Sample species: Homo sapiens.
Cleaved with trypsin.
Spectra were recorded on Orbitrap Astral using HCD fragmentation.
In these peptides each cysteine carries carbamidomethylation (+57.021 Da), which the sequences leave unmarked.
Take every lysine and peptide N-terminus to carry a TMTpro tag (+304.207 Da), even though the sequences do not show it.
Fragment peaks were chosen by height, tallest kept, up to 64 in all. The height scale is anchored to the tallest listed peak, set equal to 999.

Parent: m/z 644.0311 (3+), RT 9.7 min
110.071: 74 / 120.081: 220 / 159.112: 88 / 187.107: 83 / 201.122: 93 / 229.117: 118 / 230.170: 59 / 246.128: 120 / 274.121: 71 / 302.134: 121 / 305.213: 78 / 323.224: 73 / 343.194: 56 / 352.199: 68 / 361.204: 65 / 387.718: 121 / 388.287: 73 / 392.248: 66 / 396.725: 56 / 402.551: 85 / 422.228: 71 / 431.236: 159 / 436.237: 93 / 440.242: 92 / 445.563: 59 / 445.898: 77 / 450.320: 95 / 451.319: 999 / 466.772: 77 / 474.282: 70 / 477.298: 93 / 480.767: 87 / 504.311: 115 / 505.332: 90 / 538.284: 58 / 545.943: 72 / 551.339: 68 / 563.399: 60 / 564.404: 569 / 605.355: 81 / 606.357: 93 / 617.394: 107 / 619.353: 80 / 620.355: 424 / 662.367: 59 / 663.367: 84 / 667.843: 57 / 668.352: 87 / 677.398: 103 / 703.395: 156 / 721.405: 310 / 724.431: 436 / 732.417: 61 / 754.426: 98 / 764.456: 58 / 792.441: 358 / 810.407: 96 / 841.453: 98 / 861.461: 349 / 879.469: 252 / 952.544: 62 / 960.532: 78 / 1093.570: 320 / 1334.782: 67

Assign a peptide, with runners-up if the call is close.
1) SLDTASVDLCIK: almost certain

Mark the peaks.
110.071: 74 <?> / 120.081: 220 <?> / 159.112: 88 <internal-SV-28> / 187.107: 83 <internal-SV> / 201.122: 93 <internal-LD-28> / 229.117: 118 <internal-LD> / 230.170: 59 <?> / 246.128: 120 <internal-LC-28> / 274.121: 71 <internal-LC> / 302.134: 121 <internal-SVD> / 305.213: 78 <whole tag> / 323.224: 73 <?> / 343.194: 56 <?> / 352.199: 68 <?> / 361.204: 65 <?> / 387.718: 121 <?> / 388.287: 73 <?> / 392.248: 66 <b1> / 396.725: 56 <?> / 402.551: 85 <?> / 422.228: 71 <?> / 431.236: 159 <?> / 436.237: 93 <?> / 440.242: 92 <?> / 445.563: 59 <?> / 445.898: 77 <?> / 450.320: 95 <?> / 451.319: 999 <y1> / 466.772: 77 <?> / 474.282: 70 <?> / 477.298: 93 <?> / 480.767: 87 <?> / 504.311: 115 <?> / 505.332: 90 <b2> / 538.284: 58 <?> / 545.943: 72 <?> / 551.339: 68 <?> / 563.399: 60 <?> / 564.404: 569 <y2> / 605.355: 81 <?> / 606.357: 93 <?> / 617.394: 107 <?> / 619.353: 80 <?> / 620.355: 424 <b3> / 662.367: 59 <?> / 663.367: 84 <?> / 667.843: 57 <?> / 668.352: 87 <?> / 677.398: 103 <?> / 703.395: 156 <b4-18> / 721.405: 310 <b4> / 724.431: 436 <y3> / 732.417: 61 <?> / 754.426: 98 <?> / 764.456: 58 <?> / 792.441: 358 <b5> / 810.407: 96 <?> / 841.453: 98 <?> / 861.461: 349 <b6-18> / 879.469: 252 <b6> / 952.544: 62 <y5> / 960.532: 78 <b7-18> / 1093.570: 320 <b8> / 1334.782: 67 <?>